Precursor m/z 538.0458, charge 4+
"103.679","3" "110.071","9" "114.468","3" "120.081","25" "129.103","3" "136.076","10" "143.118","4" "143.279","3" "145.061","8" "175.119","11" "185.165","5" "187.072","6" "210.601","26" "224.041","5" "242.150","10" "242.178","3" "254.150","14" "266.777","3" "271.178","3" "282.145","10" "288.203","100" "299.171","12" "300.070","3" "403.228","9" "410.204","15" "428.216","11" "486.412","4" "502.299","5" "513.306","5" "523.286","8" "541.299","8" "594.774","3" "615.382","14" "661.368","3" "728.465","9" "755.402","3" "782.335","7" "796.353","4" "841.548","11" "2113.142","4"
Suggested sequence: EGIQLVSGGTDNHLILVDLR (prob. 0.99)
PTMs: none
Theoretical neutral mass: 2148.1539 Da
Mass error: +0.1 ppm
Intensity explained: 67%
Bonds covered: 11 of 19
Measured neutral mass: 2148.154 Da
Fragment matches: 175.119 y_1 +R; 288.203 y_2 +L; 403.228 y_3 +D; 502.299 y_4 +V; 615.382 y_5 +L; 728.465 y_6 +I; 841.548 y_7 +L; 755.402 y_14++; 187.072 b_2 +EG; 428.216 b_4 +IQ; 541.299 b_5 +L; 271.178 y_2-NH3; 282.145 b_3-H2O; 410.204 b_4-H2O; 523.286 b_5-H2O; 513.306 a_5; 145.061 SG internal; 242.150 IQ internal; 299.171 GIQ internal; 110.071 immonium H

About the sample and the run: Species sampled: Bacillus subtilis subsp. subtilis str. 168. Sample conditions: strain: 168. Digestion was done with trypsin. Spectra from Q Exactive.